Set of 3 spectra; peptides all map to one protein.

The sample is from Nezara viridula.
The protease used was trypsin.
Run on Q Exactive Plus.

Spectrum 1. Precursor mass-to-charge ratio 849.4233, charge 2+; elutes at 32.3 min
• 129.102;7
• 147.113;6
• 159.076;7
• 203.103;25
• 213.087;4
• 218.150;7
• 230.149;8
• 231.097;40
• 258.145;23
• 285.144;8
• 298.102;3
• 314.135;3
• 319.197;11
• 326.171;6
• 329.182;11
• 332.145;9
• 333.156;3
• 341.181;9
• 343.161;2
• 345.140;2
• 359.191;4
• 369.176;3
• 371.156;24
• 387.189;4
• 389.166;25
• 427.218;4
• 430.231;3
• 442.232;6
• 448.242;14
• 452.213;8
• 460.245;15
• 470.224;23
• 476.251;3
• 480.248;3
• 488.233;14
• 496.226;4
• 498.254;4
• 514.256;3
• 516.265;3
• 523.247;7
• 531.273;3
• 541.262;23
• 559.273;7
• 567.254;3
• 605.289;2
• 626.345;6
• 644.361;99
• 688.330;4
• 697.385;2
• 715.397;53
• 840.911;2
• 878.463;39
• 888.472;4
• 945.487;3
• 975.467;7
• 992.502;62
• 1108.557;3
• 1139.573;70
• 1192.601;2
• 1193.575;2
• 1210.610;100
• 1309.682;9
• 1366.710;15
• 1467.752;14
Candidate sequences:
#1 TETGVAFNYAPVETAK (0.99)
Annotation:
• 129.102;7 "y1-H2O"
• 147.113;6 "y1"
• 159.076;7 "int TG"
• 203.103;25 "a2"
• 213.087;4 "b2-H2O"
• 218.150;7 "y2"
• 230.149;8 "unknown"
• 231.097;40 "b2"
• 258.145;23 "int TGV"
• 285.144;8 "unknown"
• 298.102;3 "unknown"
• 314.135;3 "b3-H2O"
• 319.197;11 "y3"
• 326.171;6 "int PVE"
• 329.182;11 "int TGVA"
• 332.145;9 "b3"
• 333.156;3 "int AFN"
• 341.181;9 "unknown"
• 343.161;2 "unknown"
• 345.140;2 "unknown"
• 359.191;4 "unknown"
• 369.176;3 "unknown"
• 371.156;24 "b4-H2O"
• 387.189;4 "int ETGV"
• 389.166;25 "b4"
• 427.218;4 "int PVET"
• 430.231;3 "y4-H2O"
• 442.232;6 "unknown"
• 448.242;14 "y4"
• 452.213;8 "unknown"
• 460.245;15 "unknown"
• 470.224;23 "b5-H2O"
• 476.251;3 "unknown"
• 480.248;3 "unknown"
• 488.233;14 "b5"
• 496.226;4 "unknown"
• 498.254;4 "int PVETA"
• 514.256;3 "unknown"
• 516.265;3 "unknown"
• 523.247;7 "unknown"
• 531.273;3 "a6"
• 541.262;23 "b6-H2O"
• 559.273;7 "b6"
• 567.254;3 "unknown"
• 605.289;2 "unknown"
• 626.345;6 "y6-H2O"
• 644.361;99 "y6"
• 688.330;4 "b7-H2O"
• 697.385;2 "y7-H2O"
• 715.397;53 "y7"
• 840.911;2 "prec-NH3++"
• 878.463;39 "y8"
• 888.472;4 "unknown"
• 945.487;3 "unknown"
• 975.467;7 "unknown"
• 992.502;62 "y9"
• 1108.557;3 "unknown"
• 1139.573;70 "y10"
• 1192.601;2 "y11-H2O"
• 1193.575;2 "y11-NH3"
• 1210.610;100 "y11"
• 1309.682;9 "y12"
• 1366.710;15 "y13"
• 1467.752;14 "y14"

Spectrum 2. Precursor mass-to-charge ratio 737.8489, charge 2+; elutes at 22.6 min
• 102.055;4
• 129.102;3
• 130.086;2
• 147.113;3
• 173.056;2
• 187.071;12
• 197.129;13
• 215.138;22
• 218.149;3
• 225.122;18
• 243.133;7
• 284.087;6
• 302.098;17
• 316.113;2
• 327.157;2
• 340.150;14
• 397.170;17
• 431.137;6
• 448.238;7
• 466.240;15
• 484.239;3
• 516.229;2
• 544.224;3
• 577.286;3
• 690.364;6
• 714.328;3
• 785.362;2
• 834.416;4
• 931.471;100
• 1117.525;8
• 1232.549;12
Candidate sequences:
#1 ELDGEPGSLETEAK (0.99)
Annotation:
• 102.055;4 "a1"
• 129.102;3 "y1-H2O"
• 130.086;2 "y1-NH3"
• 147.113;3 "y1"
• 173.056;2 "int DG"
• 187.071;12 "int GE"
• 197.129;13 "unknown"
• 215.138;22 "a2"
• 218.149;3 "y2"
• 225.122;18 "b2-H2O"
• 243.133;7 "b2"
• 284.087;6 "int DGE-H2O"
• 302.098;17 "int DGE"
• 316.113;2 "unknown"
• 327.157;2 "unknown"
• 340.150;14 "b3-H2O"
• 397.170;17 "b4-H2O"
• 431.137;6 "unknown"
• 448.238;7 "y4"
• 466.240;15 "y9++"
• 484.239;3 "int PGSLE"
• 516.229;2 "a5"
• 544.224;3 "b5"
• 577.286;3 "y5"
• 690.364;6 "y6"
• 714.328;3 "unknown"
• 785.362;2 "unknown"
• 834.416;4 "y8"
• 931.471;100 "y9"
• 1117.525;8 "y11"
• 1232.549;12 "y12"

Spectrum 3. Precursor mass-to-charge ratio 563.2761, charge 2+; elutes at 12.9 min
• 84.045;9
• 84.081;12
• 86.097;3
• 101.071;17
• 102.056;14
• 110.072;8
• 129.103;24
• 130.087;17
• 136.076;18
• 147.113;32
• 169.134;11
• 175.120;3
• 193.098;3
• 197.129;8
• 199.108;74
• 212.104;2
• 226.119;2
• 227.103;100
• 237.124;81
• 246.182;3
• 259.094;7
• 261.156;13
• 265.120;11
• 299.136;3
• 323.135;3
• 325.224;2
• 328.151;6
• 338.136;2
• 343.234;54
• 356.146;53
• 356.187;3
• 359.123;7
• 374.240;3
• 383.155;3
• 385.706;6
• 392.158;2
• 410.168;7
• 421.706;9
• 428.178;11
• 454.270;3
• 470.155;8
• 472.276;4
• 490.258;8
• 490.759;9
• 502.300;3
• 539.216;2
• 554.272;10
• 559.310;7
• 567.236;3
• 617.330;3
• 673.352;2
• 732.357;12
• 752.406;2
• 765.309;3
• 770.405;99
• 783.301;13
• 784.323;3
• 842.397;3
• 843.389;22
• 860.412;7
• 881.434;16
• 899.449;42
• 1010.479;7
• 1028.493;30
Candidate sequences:
#1 PEEPNSEPVK (0.99)
Annotation:
• 84.045;9 "immonium E-H2O"
• 84.081;12 "immonium K-NH3"
• 86.097;3 "unknown"
• 101.071;17 "unknown"
• 102.056;14 "immonium E"
• 110.072;8 "unknown"
• 129.103;24 "y1-H2O"
• 130.087;17 "y1-NH3"
• 136.076;18 "unknown"
• 147.113;32 "y1"
• 169.134;11 "int PV-CO"
• 175.120;3 "unknown"
• 193.098;3 "unknown"
• 197.129;8 "int PV"
• 199.108;74 "a2"
• 212.104;2 "int PN"
• 226.119;2 "unknown"
• 227.103;100 "b2"
• 237.124;81 "unknown"
• 246.182;3 "y2"
• 259.094;7 "int EE"
• 261.156;13 "unknown"
• 265.120;11 "unknown"
• 299.136;3 "int PNS"
• 323.135;3 "unknown"
• 325.224;2 "y3-H2O"
• 328.151;6 "a3"
• 338.136;2 "b3-H2O"
• 343.234;54 "y3"
• 356.146;53 "b3"
• 356.187;3 "unknown"
• 359.123;7 "unknown"
• 374.240;3 "unknown"
• 383.155;3 "unknown"
• 385.706;6 "y7++"
• 392.158;2 "unknown"
• 410.168;7 "unknown"
• 421.706;9 "unknown"
• 428.178;11 "int EPNS"
• 454.270;3 "y4-H2O"
• 470.155;8 "unknown"
• 472.276;4 "y4"
• 490.258;8 "unknown"
• 490.759;9 "unknown"
• 502.300;3 "unknown"
• 539.216;2 "unknown"
• 554.272;10 "prec-H2O++"
• 559.310;7 "y5"
• 567.236;3 "b5"
• 617.330;3 "unknown"
• 673.352;2 "y6"
• 732.357;12 "unknown"
• 752.406;2 "unknown"
• 765.309;3 "b7-H2O"
• 770.405;99 "y7"
• 783.301;13 "unknown"
• 784.323;3 "unknown"
• 842.397;3 "unknown"
• 843.389;22 "unknown"
• 860.412;7 "unknown"
• 881.434;16 "y8-H2O"
• 899.449;42 "y8"
• 1010.479;7 "y9-H2O"
• 1028.493;30 "y9"

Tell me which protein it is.
Moesin/ezrin/radixin homolog 1 (NEZAVI_LOCUS4608, A0A9P0H1N5).

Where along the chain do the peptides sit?
PEEPNSEPVK (2-11), TETGVAFNYAPVETAK (719-734), ELDGEPGSLETEAK (803-816).

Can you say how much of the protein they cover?
Residues covered: 40; residues in the protein: 1112; coverage: 4%.